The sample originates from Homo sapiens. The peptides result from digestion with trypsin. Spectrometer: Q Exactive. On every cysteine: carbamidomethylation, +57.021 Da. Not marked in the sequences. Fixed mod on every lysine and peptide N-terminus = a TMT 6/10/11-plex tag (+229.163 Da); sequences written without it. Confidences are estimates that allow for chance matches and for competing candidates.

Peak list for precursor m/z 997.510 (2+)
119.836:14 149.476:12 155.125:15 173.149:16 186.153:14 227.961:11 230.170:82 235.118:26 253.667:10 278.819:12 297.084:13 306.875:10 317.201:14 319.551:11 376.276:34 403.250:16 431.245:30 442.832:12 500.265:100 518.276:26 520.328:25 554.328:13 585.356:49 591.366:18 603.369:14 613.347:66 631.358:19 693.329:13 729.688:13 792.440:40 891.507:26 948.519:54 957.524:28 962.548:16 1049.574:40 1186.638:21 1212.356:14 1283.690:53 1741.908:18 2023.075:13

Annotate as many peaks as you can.
500.265 b_3-H3PO4
230.170 intact tag
613.347 b_4-H3PO4
948.519 precursor-H3PO4^2+
1283.690 y_11
1049.574 y_9
792.440 y_6
376.276 y_1
431.245 b_2
891.507 y_7
235.118 int. PH
520.328 y_3
1186.638 y_10
591.366 y_4
403.250 a_2
962.548 y_8
317.201 b_1

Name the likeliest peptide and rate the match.
SNS(ph)LPHSAVSNAGSK
Probability: 0.99

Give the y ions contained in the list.
y1, y3, y4, y6, y7, y8, y9, y10 and y11.